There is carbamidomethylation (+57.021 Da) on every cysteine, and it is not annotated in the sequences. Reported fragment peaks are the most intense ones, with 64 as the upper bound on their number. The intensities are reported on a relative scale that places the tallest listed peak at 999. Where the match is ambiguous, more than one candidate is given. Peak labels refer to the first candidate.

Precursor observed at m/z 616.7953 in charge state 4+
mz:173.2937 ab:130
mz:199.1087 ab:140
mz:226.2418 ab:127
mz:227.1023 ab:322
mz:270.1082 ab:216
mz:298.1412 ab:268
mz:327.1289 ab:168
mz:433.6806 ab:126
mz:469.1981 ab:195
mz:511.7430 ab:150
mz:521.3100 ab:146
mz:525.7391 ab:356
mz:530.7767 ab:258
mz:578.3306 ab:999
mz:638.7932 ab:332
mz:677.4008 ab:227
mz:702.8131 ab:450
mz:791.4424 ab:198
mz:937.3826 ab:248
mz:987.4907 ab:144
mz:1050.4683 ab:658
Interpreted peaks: 521.3100 is y4, 578.3306 is y5 +G, 677.4008 is y6 +V, 791.4424 is y7 +N, 530.7767 is y10^2 +PGD, 433.6806 is b7^2, 937.3826 is b8 +A, 469.1981 is b8^2, 1050.4683 is b9 +L, 525.7391 is b9^2, 638.7932 is b11^2 +PE, 702.8131 is b13^2 +AG, 298.1412 is b3-18, 199.1087 is PE-28 internal, 227.1023 is PE internal, 270.1082 is PGD internal, 327.1289 is GPGD internal
Rank 1: SVEM[Oxidation]HHEALPEAGPGDNVGFNIK (prob. 0.90)
Theoretical neutral mass: 2463.1489 Da; Precursor error: +1.3 ppm; Matched intensity: 91%; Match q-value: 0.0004; Measured neutral mass: 2463.152 Da; Residues the ladder does not order: S1-E7, P10-E11, A12-G13, P14-D16, F20-K23

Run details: Organisms in this study: Ramazzottius varieornatus and Hypsibius exemplaris. Proteolytic enzyme: trypsin. Instrument: Orbitrap Exploris 480, HCD.